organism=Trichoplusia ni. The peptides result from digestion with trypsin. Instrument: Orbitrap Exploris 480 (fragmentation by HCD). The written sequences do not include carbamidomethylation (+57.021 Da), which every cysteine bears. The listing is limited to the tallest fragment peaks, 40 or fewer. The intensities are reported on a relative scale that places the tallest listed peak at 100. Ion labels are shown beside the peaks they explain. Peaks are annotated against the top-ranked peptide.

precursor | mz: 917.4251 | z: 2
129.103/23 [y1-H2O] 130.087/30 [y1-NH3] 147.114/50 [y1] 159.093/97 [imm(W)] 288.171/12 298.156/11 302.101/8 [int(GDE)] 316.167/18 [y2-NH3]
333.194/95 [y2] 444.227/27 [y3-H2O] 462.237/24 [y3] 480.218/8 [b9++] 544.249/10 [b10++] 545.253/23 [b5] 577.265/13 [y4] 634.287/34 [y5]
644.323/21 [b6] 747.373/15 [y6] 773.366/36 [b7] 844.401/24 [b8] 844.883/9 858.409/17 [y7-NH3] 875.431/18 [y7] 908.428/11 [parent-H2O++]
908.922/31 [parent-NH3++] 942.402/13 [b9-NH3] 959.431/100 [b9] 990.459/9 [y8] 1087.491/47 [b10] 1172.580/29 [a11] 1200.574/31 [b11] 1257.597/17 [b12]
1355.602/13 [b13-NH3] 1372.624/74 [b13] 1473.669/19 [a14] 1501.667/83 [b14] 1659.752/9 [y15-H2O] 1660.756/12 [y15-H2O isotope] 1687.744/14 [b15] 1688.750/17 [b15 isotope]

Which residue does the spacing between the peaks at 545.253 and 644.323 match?
The spacing comes out at 99.070. That corresponds to valine (V), residue mass 99.068.

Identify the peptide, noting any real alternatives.
RMGAEVEADQLGDEWK
Estimated confidence: 0.99
Next best: none

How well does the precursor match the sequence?
The error is -0.4 ppm relative to the theoretical m/z of 917.4254.

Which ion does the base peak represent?
m/z 959.431 is b9: the first 9 residues (RMGAEVEAD), charge 1+.